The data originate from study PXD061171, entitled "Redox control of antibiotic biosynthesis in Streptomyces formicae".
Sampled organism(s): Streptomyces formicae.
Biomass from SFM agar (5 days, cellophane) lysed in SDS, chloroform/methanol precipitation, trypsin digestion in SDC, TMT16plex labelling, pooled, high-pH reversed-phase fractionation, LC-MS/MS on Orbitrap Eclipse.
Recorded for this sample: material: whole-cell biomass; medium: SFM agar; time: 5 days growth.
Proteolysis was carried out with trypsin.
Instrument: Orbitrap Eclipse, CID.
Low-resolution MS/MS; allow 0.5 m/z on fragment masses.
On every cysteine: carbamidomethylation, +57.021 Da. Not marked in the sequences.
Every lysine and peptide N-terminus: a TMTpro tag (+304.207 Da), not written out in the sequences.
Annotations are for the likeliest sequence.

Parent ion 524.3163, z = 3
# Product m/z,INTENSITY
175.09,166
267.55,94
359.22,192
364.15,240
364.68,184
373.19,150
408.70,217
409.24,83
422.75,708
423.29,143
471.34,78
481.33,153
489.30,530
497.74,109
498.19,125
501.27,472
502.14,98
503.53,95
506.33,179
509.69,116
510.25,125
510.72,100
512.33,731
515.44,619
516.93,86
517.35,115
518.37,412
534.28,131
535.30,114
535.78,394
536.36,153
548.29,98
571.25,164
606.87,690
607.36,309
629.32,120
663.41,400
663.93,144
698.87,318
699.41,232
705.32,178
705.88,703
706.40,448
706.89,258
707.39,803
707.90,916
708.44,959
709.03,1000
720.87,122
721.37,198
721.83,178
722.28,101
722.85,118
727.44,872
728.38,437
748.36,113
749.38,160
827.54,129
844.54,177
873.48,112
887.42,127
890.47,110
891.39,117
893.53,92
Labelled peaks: y1 +R = 175.09, y3 +IA = 359.22, y5 +AA = 501.27, y7 +PE = 727.44, b4++ = 373.19, b5 +V = 844.54, b5++ = 422.75, b6++ +P = 471.34, b7++ +E = 535.78, b8++ +A = 571.25, b9++ +A = 606.87, b10++ +I = 663.41, b11++ +A = 698.87, b3-NH3 = 629.32, b5-NH3 = 827.54, y5 isotope = 502.14, y7 isotope = 728.38
Best hit: RGQVVPEAAIAR (confidence 0.99)
Molecular formula: C62[13C]7H120N20[15N]2O19
Matched intensity: 31%
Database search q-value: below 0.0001
Protein's organism: Streptomyces formicae